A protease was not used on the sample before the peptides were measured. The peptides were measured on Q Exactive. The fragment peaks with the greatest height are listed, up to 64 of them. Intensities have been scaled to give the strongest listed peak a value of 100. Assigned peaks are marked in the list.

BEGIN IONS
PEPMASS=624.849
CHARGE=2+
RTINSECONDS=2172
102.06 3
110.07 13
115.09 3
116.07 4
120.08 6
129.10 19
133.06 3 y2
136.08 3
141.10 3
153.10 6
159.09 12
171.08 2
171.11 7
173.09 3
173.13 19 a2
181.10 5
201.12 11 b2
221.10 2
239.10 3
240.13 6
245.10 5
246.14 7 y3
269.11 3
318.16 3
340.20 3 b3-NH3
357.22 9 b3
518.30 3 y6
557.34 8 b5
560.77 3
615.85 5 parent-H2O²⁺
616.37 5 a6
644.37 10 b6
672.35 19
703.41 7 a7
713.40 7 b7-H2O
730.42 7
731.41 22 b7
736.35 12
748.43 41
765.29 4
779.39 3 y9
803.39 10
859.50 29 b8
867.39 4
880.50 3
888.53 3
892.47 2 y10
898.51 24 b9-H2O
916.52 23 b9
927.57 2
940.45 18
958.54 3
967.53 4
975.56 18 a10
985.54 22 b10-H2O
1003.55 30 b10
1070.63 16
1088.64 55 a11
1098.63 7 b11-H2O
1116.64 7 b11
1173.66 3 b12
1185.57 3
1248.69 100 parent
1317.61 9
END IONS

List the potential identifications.
SLRISSSKGSLGG
Probability: 0.99

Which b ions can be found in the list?
b2, b3, b5, b6, b7, b8, b9, b10, b11 and b12.